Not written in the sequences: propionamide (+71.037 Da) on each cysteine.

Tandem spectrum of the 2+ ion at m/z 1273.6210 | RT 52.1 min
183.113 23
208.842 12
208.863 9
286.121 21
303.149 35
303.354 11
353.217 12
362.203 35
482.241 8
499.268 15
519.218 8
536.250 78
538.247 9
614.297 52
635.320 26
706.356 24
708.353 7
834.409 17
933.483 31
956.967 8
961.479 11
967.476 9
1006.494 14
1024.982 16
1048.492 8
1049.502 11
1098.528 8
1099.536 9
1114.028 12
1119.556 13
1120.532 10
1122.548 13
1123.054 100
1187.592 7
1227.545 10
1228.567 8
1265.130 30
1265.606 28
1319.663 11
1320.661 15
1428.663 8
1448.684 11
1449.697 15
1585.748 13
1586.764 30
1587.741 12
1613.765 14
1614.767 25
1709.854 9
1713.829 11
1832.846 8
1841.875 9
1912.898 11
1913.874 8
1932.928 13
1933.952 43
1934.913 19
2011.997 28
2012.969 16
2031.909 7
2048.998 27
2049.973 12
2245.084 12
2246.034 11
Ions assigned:
- b2-NH3+, 286.121
- b2+, 303.149
- y3+, 362.203
- b4-NH3+, 482.241
- b4+, 499.268
- y4-NH3+, 519.218
- y4+, 536.250
- b5+, 614.297
- y5+, 635.320
- y6+, 706.356
- y7+, 834.409
- y8+, 933.483
- b8+, 961.479
- y9+, 1048.492
- b9+, 1098.528
- b9+ 13C, 1099.536
- y20-NH3++, 1114.028
- y10+, 1119.556
- y20++, 1122.548
- y12+, 1319.663
- y12+ 13C, 1320.661
- y13+, 1448.684
- y13+ 13C, 1449.697
- y14+, 1585.748
- b14+, 1613.765
- b14+ 13C, 1614.767
- y17+, 1932.928
Interpretation: CKPVN[+0.9840]TFVHESLADVQAVCSQK
Estimated confidence: firm
Competing matches: -
Elemental formula: C109H176N30O36S2
Matched intensity: 47%
Protein: Ribonuclease pancreatic (RNASE1, P61823)
Protein positions: 66-87
Taxon: Bos taurus
Precursor neutral mass: 2545.227 Da

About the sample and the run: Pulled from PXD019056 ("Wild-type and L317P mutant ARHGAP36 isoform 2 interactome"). Taxon: Mus musculus. Sample conditions: strain: NIH-3T3; material: fibroblast cells; treatment: retroviral transduction of ARHGAP36-LAP; time: 24 hours after transduction; medium: DMEM with 10% calf serum; extract: LAP tandem affinity purification (anti-GFP and S-protein beads), on-bead digest. Protein digestion was performed with trypsin.